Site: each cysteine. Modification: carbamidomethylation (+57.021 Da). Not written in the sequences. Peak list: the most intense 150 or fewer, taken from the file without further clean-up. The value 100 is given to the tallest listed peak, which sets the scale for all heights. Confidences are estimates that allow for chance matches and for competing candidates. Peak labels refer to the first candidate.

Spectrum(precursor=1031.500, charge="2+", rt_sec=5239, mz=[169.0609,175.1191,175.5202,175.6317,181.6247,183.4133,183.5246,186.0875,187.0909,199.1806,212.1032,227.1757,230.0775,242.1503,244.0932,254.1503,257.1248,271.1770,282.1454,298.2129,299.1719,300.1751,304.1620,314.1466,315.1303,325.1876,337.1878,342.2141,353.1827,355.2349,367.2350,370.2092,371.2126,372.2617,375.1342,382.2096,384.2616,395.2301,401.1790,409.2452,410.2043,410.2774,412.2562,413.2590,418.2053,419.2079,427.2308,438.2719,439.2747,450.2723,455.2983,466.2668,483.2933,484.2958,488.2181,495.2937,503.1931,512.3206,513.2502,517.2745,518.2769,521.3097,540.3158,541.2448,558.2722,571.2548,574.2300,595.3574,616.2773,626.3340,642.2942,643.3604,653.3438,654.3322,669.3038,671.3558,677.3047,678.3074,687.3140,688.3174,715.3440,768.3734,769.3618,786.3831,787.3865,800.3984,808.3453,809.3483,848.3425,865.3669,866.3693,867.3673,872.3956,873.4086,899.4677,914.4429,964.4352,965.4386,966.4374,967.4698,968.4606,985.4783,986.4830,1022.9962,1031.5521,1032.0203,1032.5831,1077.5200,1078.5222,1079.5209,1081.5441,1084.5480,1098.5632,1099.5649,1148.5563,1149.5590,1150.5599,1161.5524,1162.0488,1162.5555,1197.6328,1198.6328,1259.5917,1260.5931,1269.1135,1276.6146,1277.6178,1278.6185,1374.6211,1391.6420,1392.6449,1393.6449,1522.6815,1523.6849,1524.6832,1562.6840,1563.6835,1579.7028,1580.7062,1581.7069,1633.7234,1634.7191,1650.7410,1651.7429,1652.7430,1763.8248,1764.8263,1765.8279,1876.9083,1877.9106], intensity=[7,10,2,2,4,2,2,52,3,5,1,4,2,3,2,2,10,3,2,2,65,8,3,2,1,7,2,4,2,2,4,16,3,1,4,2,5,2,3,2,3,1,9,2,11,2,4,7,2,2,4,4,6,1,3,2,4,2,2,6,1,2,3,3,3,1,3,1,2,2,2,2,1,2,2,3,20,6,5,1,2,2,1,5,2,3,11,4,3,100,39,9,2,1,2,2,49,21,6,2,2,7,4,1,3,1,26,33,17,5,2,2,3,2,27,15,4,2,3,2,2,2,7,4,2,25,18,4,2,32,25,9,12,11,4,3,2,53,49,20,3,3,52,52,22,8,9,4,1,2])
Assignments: y1 = 175.1191, y2 = 304.1620, y3 = 418.2053, y4 = 517.2745, y5 = 677.3047, y6 = 808.3453, y7 = 865.3669, y8 = 964.4352, y9 = 1077.5200, y10 = 1148.5563, y11 = 1276.6146, y12 = 1391.6420, y13 = 1522.6815, y14 = 1579.7028, y15 = 1650.7410, y16 = 1763.8248, y17 = 1876.9083, b2 = 186.0875, b3 = 299.1719, b4 = 412.2562, b5 = 483.2933, b6 = 540.3158, b7 = 671.3558, b8 = 786.3831, b9 = 914.4429, b10 = 985.4783, b11 = 1098.5632, b12 = 1197.6328, y3-17 = 401.1790, y7-17 = 848.3425, y11-17 = 1259.5917, y12-17 = 1374.6211, y12-18^2+ = 687.3140, y14-17 = 1562.6840, y15-17 = 1633.7234, b2-17 = 169.0609, b3-17 = 282.1454, b4-17 = 395.2301, b5-17 = 466.2668, b7-18 = 653.3438, b7-17 = 654.3322, b8-18 = 768.3734, b8-17 = 769.3618, b10-18 = 967.4698, b10-17 = 968.4606, b11-17 = 1081.5441, a3 = 271.1770, a4 = 384.2616, a5 = 455.2983, a6 = 512.3206, a7 = 643.3604, LI-28 internal = 199.1806, LI internal = 227.1757, QL internal = 242.1503, DQ internal = 244.0932, LIA internal = 298.2129, DQA internal = 315.1303, QLI internal = 355.2349, MDQ internal = 375.1342, CVNE internal = 503.1931, b2 isotope = 187.0909, b3 isotope = 300.1751, b4 isotope = 413.2590, y3 isotope = 419.2079, b5 isotope = 484.2958, y4 isotope = 518.2769, y5 isotope = 678.3074, b8 isotope = 787.3865, y6 isotope = 809.3483, y7 isotope = 866.3693, y7 2nd isotope = 867.3673, y8 isotope = 965.4386, y8 2nd isotope = 966.4374, b10 isotope = 986.4830, y9 isotope = 1078.5222, y9 2nd isotope = 1079.5209, b11 isotope = 1099.5649, y10 isotope = 1149.5590, y10 2nd isotope = 1150.5599, b12 isotope = 1198.6328, y11-17 isotope = 1260.5931, y11 isotope = 1277.6178, y11 2nd isotope = 1278.6185, y12 isotope = 1392.6449, y12 2nd isotope = 1393.6449, y13 isotope = 1523.6849, y13 2nd isotope = 1524.6832, y14-17 isotope = 1563.6835, y14 isotope = 1580.7062, y14 2nd isotope = 1581.7069, y15-17 isotope = 1634.7191, y15 isotope = 1651.7429, y15 2nd isotope = 1652.7430, y16 isotope = 1764.8263, y16 2nd isotope = 1765.8279, y17 isotope = 1877.9106
Peptide candidates:
1. GQLIAGMDQALVGMCVNER (confident, 99%)
PTMs: only the fixed ones
Molecular formula: C84H144N26O28S3
Monoisotopic mass: 2060.9806 Da
Bonds covered: 17 of 18
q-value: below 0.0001
Organism: Cricetulus griseus
Neutral mass: 2060.985 Da
Order not fixed by the main ion series: G1-Q2

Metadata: This sample is of Cricetulus griseus origin. Experimental condition: strain: CHO-K1GS (non-antibody producing); material: cell pellet; medium: CD FortiCHO with 4 mM L-glutamine; treatment: cycloheximide before harvest; dose: 100 µg/ml for 5 min; time: 96 h (exponential phase). The protease used was trypsin. The fragmentation method was HCD, and the measurements were made on Orbitrap Eclipse.